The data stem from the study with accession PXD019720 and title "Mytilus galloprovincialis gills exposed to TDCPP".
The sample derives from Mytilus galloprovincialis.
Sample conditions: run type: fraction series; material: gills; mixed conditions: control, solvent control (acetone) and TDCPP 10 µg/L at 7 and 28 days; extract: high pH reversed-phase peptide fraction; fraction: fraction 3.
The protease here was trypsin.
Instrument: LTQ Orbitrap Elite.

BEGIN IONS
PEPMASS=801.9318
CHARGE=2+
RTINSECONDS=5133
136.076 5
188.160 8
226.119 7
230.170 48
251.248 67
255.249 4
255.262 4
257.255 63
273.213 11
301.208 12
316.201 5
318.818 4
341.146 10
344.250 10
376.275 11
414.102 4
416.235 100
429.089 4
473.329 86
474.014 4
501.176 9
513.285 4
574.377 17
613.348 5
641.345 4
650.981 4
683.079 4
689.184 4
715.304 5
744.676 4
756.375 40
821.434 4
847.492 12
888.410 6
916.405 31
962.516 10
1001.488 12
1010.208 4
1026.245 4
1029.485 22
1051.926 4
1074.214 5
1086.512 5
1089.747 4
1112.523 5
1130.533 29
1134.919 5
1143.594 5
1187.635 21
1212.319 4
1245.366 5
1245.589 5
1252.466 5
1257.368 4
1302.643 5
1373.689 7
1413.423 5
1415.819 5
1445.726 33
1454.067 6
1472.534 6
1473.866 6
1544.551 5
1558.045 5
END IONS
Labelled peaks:
y1: 376.275
y2: 473.329
y3: 574.377
y5: 847.492
y6: 962.516
y8: 1187.635
y9: 1302.643
b1: 301.208
b2: 416.235
b3: 513.285
b4: 641.345
b5: 756.375
b6: 916.405
b7: 1029.485
b8: 1130.533
b8-H2O: 1112.523
a1: 273.213
a4: 613.348
a6: 888.410
a7: 1001.488
internal-PQ: 226.119
internal-DPQ: 341.146
internal-PQDC(cam): 501.176
whole tag: 230.170
Putative IDs:
- (tmt)-ADPQDC(cam)ITPK(tmt) (99%)
Modifications: a TMT 6/10/11-plex tag on the N-terminus, carbamidomethylation on C6 and a TMT 6/10/11-plex tag on K10 | Theoretical neutral mass: 1601.8489 Da | Bond coverage: 9 of 9 | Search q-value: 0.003 | Source protein: Uncharacterized protein (MGAL_10B002075, A0A8B6DMK9) | Organism: Mytilus galloprovincialis | Observed mass: 1601.849 Da | Cleavage: one end was not made by the enzyme | Stretches of unproven order: none